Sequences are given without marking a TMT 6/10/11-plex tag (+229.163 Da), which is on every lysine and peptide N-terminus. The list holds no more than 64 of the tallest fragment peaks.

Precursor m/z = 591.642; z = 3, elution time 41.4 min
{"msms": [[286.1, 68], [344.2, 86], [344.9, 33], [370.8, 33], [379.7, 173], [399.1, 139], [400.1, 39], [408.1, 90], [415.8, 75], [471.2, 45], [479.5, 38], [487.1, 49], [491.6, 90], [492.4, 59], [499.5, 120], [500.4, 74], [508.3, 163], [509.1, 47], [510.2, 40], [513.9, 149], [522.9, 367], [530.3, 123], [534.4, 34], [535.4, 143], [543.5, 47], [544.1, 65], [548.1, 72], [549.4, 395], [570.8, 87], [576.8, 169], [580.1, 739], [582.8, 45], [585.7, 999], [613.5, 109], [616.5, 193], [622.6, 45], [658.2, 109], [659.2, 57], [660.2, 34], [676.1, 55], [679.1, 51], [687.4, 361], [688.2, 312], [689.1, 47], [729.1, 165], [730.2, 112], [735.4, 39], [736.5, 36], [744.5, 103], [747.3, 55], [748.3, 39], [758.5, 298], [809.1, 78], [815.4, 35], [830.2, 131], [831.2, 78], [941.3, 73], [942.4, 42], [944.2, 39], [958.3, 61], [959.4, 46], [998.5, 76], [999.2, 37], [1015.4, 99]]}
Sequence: no peptide assigned

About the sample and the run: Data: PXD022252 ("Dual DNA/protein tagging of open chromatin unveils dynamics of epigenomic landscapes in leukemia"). The biological source of the sample is Homo sapiens. Sample conditions: material: nuclear lysate; extract: streptavidin enrichment of biotin-tagged chromatin proteins. Digested with trypsin. Acquisition details: instrument LTQ Orbitrap, fragmentation CID. The fragment scans are low resolution (about ±0.5 m/z).